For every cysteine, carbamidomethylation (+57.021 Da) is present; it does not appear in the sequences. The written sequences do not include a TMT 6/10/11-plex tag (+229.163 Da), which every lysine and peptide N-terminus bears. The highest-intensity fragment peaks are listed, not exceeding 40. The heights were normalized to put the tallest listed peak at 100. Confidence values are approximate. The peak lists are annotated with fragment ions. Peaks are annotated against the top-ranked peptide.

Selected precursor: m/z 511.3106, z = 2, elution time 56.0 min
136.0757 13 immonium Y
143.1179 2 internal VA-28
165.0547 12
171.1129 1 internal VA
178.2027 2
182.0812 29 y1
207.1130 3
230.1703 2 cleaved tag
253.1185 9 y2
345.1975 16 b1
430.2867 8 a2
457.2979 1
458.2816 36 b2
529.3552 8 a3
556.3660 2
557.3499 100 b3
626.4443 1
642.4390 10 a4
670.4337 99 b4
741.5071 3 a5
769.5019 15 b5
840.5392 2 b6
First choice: DIVLVAY
ID confidence: high, 99%
Theoretical neutral mass: 1020.6058 Da
Precursor mass error: +0.8 ppm
Cleavages seen: 6 of 6
Observed mass: 1020.607 Da

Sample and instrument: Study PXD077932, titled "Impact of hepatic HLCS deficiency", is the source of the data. Derived from Mus musculus. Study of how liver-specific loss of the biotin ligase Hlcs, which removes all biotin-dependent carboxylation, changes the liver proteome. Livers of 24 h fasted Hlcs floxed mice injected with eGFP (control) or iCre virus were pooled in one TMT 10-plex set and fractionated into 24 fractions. Experimental condition: run type: fraction series; material: liver; genotype: Hlcs floxed; time: 24 h fasted; tmt mix: eGFP-injected control and iCre-injected Hlcs liver knockout; fraction: 1. The sample was digested using trypsin. The instrument in this experiment was Orbitrap Fusion Lumos; ions were fragmented by HCD.